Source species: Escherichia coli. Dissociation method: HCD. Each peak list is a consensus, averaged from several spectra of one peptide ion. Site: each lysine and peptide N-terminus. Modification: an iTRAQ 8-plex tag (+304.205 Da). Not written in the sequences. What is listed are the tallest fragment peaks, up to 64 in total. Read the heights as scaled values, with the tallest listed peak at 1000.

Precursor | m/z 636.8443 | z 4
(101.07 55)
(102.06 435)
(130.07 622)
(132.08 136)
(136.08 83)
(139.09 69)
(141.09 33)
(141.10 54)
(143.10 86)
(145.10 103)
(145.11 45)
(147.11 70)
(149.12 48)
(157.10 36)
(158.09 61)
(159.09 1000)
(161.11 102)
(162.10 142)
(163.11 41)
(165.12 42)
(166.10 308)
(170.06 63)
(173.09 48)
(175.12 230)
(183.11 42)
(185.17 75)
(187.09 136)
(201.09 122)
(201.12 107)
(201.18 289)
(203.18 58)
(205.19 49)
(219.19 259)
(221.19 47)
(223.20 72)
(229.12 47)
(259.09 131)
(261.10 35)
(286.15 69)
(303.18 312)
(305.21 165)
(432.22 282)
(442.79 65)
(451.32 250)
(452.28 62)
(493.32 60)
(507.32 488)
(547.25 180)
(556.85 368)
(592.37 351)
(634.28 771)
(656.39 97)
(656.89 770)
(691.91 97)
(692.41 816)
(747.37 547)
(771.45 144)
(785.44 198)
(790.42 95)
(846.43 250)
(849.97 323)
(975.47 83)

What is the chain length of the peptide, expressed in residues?
The peptide has 16 residues.

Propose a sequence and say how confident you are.
FKEVAEAWEVLSDEQR, probability 99%

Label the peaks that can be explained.
imm W (159.09), b7²⁺ (692.41), y5 (634.28), b6²⁺ (656.89), y6 (747.37), b3²⁺ (507.32), imm E (102.06), b4²⁺ (556.85), b5²⁺ (592.37), b9²⁺ (849.97), y2 (303.18), y3 (432.22), y7 (846.43), y1 (175.12), b8²⁺ (785.44), y4 (547.25), cleaved tag (305.21), int(AE) (201.09), int(LS) (201.12), y8 (975.47), y2-NH3 (286.15), b2²⁺ (442.79), b1 (452.28), y1-NH3 (158.09), imm Q (101.07), int(AE-CO) (173.09), int(EV) (229.12), int(LS-H2O) (183.11)

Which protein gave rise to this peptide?
Curved DNA-binding protein (cbpA, P36659), residues 46 to 61.

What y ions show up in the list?
y1, y2, y3, y4, y5, y6, y7 and y8.

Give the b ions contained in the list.
b1, b2, b3, b4, b5, b6, b7, b8 and b9.

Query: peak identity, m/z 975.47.
m/z 975.47 = y8; the last 8 residues (EVLSDEQR), charge 1+.